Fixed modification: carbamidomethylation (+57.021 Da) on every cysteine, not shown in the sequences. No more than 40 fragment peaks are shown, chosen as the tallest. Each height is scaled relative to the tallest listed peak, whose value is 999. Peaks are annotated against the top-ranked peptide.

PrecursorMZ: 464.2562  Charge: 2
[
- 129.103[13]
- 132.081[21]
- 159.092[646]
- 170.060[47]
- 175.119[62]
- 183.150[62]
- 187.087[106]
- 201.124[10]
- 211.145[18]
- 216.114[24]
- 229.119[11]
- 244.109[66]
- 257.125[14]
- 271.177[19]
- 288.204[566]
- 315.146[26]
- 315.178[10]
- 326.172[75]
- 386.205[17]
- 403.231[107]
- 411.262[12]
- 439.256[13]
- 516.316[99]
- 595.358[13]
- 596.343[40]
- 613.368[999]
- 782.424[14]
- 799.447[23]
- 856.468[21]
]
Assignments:
175.119,y_1
288.204,y_2
403.231,y_3
516.316,y_4
613.368,y_5
799.447,y_6
856.468,y_7
315.146,b_3
271.177,y_2-NH3
386.205,y_3-NH3
595.358,y_5-H2O
596.343,y_5-NH3
782.424,y_6-NH3
183.150,PI-CO internal
201.124,ID-CO internal
211.145,PI internal
216.114,GW-CO internal
229.119,ID internal
244.109,GW internal
326.172,PID internal
439.256,PIDI internal
159.092,W immonium
Candidates:
1. AGWPIDIR	99%
Modified residues: none
Calculated monoisotopic mass: 926.4974 Da
Precursor error: +0.5 ppm
Share of listed intensity explained: 93%
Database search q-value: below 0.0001
From protein: aconitate hydratase (g.37025, A0A1B6G2I2)
Location: 144-151
Measured neutral mass: 926.498 Da

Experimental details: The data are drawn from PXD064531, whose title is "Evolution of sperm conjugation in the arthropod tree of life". Experimental condition: organism: Cuerna striata; material: spermatostyles (pooled from several males); extract: SDS-PAGE gel slice, in-gel tryptic digest; fraction: gel slice 3. Proteins were subjected to digestion with trypsin. Data acquired on Orbitrap Fusion Lumos.